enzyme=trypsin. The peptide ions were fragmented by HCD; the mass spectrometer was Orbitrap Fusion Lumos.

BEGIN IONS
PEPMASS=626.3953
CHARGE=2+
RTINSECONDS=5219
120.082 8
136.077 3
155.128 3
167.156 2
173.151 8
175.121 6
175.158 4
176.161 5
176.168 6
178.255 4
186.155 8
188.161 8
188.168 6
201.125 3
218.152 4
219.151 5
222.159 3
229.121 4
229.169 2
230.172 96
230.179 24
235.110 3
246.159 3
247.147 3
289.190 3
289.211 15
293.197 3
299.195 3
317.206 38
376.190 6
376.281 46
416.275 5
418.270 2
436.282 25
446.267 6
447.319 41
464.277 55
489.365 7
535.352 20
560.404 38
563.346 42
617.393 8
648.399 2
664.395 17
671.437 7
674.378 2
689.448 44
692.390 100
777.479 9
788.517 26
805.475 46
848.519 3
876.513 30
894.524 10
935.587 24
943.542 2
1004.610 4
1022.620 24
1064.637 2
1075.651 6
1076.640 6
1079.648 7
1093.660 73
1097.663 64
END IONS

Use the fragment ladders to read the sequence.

The neutral mass calculated from the precursor m/z 626.3953 and charge 2+ is 1250.776 Da.

The y series goes from the C-terminus, and its starting value is water plus a proton (19.018):
y1 376.281: +357.263 = K(+229.16)
y2 447.319: +71.038 = A
y3 560.404: +113.085 = L/I
y4 689.448: +129.044 = E
y5 788.517: +99.069 = V
y6 935.587: +147.070 = F
From the last y ion up to MH+: 316.20 = S with the terminal +229.16

We read the b series from the N-terminus, starting from a proton (1.007):
b1 317.206: +316.199 = S with the terminal +229.16
b2 464.277: +147.071 = F
b3 563.346: +99.069 = V
b4 692.390: +129.044 = E
b5 805.475: +113.085 = L/I
b6 876.513: +71.038 = A
Step from the last b ion to MH+ less water: 357.26 = K(+229.16)

The peptide in the match is (tmt)-SFVELAK(tmt), at 1250.764 Da by calculation. These steps cannot tell L from I.

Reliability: 99%
Ion assignments: immonium F = 120.082; int(VE-CO) = 201.125; int(FV-CO) = 219.151; int(VE) = 229.121; whole tag = 230.172; int(FV) = 247.147; a1 = 289.211; b1 = 317.206; int(FVE) = 376.190; y1 = 376.281; a2 = 436.282; b2-H2O = 446.267; y2 = 447.319; b2 = 464.277; a3 = 535.352; y3 = 560.404; b3 = 563.346; parent-H2O^2 = 617.393; a4 = 664.395; y4-H2O = 671.437; b4-H2O = 674.378; y4 = 689.448; b4 = 692.390; a5 = 777.479; y5 = 788.517; b5 = 805.475; a6 = 848.519; b6 = 876.513; y6 = 935.587